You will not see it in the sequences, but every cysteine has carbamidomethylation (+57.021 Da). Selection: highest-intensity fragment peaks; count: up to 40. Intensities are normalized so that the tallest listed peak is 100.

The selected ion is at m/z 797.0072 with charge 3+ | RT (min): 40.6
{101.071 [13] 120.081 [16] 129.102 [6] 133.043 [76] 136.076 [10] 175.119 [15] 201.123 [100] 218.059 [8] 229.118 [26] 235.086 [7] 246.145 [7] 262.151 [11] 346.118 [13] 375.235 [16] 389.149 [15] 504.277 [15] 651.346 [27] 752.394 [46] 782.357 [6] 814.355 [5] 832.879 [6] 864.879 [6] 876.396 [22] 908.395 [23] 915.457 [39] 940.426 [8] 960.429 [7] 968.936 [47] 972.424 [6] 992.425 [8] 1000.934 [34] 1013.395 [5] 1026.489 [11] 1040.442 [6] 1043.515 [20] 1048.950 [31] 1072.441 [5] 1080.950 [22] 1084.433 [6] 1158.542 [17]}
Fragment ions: nothing assigned
Peptide call: unidentified
Observed mass: 2388.000 Da

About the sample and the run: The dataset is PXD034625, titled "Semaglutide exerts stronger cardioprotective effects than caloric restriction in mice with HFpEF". Sampled organism(s): Mus musculus. For digestion, trypsin was used. For these spectra the fragmentation method was HCD.